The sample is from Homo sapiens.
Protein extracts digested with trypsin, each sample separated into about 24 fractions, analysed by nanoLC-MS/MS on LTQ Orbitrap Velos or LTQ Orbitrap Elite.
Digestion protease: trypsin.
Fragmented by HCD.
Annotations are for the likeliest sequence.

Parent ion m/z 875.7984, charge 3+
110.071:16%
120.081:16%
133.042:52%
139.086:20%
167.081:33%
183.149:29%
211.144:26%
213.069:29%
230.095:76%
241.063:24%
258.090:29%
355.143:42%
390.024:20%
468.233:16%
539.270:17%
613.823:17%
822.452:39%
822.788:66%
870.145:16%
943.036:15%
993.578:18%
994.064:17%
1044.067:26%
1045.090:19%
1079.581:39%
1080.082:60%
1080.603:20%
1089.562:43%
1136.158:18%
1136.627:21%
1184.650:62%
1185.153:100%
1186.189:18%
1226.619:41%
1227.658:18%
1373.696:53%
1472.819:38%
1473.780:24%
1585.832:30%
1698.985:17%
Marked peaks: 1089.56 -> y9 | 1226.62 -> y10 | 613.82 -> y10 2+ | 1373.70 -> y11 | 1585.83 -> y13 | 943.04 -> y16 2+ | 1044.07 -> y18 2+ | 1079.58 -> y19 2+ | 1184.65 -> y21 2+ | 822.45 -> y22 3+ | 258.09 -> b2 | 355.14 -> b3 | 468.23 -> b4 | 539.27 -> b5 | 133.04 -> a1 | 230.10 -> a2 | 183.15 -> internal-PL-CO | 211.14 -> internal-PL | 110.07 -> immonium H | 120.08 -> immonium F | 822.79 -> y22 3+ 13C | 1080.08 -> y19 2+ 13C | 1185.15 -> y21 2+ 13C
Top candidate: C[+57.0215]PPLATTSVIIVFHNEAWSTLLR - 90%
Calculated mass: 2624.3785 Da; Precursor error: -1.9 ppm; Taxon: Homo sapiens; Measured neutral mass: 2624.373 Da